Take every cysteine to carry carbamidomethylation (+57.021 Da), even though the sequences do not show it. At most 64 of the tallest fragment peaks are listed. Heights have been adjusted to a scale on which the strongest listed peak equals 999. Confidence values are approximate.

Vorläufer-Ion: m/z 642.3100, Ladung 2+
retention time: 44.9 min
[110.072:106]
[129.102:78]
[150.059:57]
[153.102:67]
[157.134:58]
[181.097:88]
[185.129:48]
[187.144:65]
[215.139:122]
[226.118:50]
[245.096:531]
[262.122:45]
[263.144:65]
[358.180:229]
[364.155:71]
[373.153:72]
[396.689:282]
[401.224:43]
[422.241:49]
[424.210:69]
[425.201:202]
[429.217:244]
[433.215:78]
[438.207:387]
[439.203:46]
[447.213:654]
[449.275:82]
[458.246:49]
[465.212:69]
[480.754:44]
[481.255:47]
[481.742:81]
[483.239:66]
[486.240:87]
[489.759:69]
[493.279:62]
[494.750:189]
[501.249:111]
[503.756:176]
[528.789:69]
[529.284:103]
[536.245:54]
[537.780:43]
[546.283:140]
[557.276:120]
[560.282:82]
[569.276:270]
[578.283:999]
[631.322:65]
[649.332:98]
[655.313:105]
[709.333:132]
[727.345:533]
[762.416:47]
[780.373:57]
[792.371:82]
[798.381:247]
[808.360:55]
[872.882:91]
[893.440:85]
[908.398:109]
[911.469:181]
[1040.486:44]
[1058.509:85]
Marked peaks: y1 at 150.059, y2 at 263.144, y4 at 501.249, y6 at 727.345, y7 at 798.381, y8 at 911.469, y9 at 1058.509, y10++ at 578.283, b3 at 226.118, b4 at 373.153, b5 at 486.240, b6 at 557.276, y4-H2O at 483.239, y6-H2O at 709.333, y7-H2O at 780.373, y9-H2O at 1040.486, y10-CH4SO++ at 546.283, y10-H2O++ at 569.276, b5-CH4SO at 422.241, b6-CH4SO at 493.279, a5 at 458.246, a6 at 529.284, PM(ox)L internal at 358.180, APM(ox)L internal at 429.217, PEHT internal at 465.212, PM(ox)LAPE internal at 655.313, imm. H at 110.072
Hits:
1. GAPM(ox)LAPEHTLM (99%)
Calculated monoisotopic mass: 1282.6050 Da; Protein: Glycerophosphodiester phosphodiesterase domain-containing protein 5 (GDPD5, Q8WTR4); Residues: 235-246; Organism: Homo sapiens; Neutral mass: 1282.605 Da; Order not shown by the fragments: G1-A2, P7-E8, H9-T10

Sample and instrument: The sample was sourced from Homo sapiens. Precursors were fragmented using HCD.